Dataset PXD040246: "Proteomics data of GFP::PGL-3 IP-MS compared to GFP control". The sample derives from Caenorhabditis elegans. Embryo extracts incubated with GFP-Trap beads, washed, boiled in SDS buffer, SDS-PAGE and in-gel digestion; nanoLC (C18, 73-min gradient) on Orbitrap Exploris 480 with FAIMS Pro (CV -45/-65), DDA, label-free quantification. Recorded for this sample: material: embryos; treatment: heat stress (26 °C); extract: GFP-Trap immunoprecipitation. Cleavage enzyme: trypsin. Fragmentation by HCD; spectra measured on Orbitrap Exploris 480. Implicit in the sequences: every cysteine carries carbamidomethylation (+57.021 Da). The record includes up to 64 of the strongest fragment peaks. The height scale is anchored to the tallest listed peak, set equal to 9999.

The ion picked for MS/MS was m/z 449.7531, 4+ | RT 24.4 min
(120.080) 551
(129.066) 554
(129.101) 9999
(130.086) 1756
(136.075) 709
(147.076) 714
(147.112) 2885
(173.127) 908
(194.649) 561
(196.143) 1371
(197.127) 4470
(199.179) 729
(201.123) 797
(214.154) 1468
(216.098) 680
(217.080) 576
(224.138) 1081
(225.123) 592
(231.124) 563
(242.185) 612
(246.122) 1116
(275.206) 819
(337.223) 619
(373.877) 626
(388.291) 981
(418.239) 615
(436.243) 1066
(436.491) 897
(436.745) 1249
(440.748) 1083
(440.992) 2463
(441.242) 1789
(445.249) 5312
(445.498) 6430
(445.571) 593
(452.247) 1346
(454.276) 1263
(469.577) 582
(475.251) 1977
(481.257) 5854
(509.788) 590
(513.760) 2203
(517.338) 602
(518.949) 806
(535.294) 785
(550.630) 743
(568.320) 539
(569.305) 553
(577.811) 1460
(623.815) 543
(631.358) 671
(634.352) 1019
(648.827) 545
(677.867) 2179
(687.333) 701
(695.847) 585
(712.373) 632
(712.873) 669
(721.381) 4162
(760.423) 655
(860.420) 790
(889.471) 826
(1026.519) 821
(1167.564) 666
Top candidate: QLISSLKHEENELKK
Match probability: 99%
Mods: none; Monoisotopic mass: 1794.9840 Da; Precursor mass error: -0.4 ppm; Cleavages seen: 12 of 14; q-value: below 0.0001; Measured neutral mass: 1794.983 Da
Assigned peaks: 129.10 is y_1-H2O; 130.09 is y_1-NH3; 147.11 is y_1; 173.13 is int(IS-CO); 194.65 is y_3²⁺; 201.12 is int(IS); 214.15 is a_2; 224.14 is b_2-H2O; 225.12 is b_2-NH3; 242.19 is int(LK); 275.21 is y_2; 337.22 is b_3-H2O; 388.29 is y_3; 445.25 is parent-H2O⁴⁺; 445.50 is parent-NH3⁴⁺; 452.25 is y_11³⁺; 454.28 is b_8²⁺; 481.26 is y_12³⁺; 509.79 is b_9-H2O²⁺; 513.76 is y_8²⁺; 517.34 is y_4; 518.95 is y_13³⁺; 550.63 is b_14³⁺; 569.31 is y_9-NH3²⁺; 577.81 is y_9²⁺; 634.35 is y_10²⁺; 677.87 is y_11²⁺; 695.85 is b_12-H2O²⁺; 712.37 is y_12-H2O²⁺; 712.87 is y_12-NH3²⁺; 721.38 is y_12²⁺; 760.42 is y_6; 889.47 is y_7; 1026.52 is y_8